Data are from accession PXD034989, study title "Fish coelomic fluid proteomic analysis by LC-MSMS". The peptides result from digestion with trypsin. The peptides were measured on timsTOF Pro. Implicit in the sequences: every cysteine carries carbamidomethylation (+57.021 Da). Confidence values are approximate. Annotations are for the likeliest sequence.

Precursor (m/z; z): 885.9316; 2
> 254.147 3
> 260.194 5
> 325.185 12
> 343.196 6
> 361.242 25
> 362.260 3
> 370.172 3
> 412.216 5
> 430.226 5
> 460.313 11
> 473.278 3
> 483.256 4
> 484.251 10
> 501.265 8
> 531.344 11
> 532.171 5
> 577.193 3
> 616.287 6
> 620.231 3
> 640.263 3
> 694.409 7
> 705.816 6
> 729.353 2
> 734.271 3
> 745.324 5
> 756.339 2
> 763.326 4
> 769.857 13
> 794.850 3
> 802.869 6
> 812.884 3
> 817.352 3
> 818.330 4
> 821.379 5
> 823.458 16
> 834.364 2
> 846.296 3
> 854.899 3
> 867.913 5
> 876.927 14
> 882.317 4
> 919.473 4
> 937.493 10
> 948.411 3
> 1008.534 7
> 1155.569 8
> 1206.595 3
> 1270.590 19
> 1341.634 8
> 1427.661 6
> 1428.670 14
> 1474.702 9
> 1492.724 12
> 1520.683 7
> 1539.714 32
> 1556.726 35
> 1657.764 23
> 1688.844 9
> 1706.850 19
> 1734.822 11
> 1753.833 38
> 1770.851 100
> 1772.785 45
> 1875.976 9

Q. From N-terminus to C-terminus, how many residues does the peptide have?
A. Peptide length = 16 residues.

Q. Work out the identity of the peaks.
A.
260.194: y2
325.185: b3-H2O
343.196: b3
361.242: y3
412.216: b4-H2O
430.226: b4
460.313: y4
483.256: b5-H2O
501.265: b5
531.344: y5
616.287: b6
694.409: y6
745.324: b7-H2O
763.326: b7
769.857: y14-H2O^2
823.458: y7
834.364: b8
876.927: precursor-H2O^2
919.473: y8-H2O
937.493: y8
948.411: b9
1008.534: y9
1155.569: y10
1206.595: y11-CH4SO
1270.590: y11
1341.634: y12
1428.670: y13
1492.724: y14-CH4SO
1539.714: y14-NH3
1556.726: y14
1657.764: y15
1770.851: precursor

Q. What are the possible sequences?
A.
- LTQSADM(+15.99)ANEYAVTLK [almost certain]

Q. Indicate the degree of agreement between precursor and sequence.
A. The error is -1.1 ppm, given a calculated m/z of 885.9326.

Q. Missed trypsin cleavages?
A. Zero missed sites.

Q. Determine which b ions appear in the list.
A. b3, b4, b5, b6, b7, b8 and b9.

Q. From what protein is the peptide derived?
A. Apolipoprotein A-I-like (LOC113116736, A0A6P6R606, Carassius auratus), residues 67 to 82.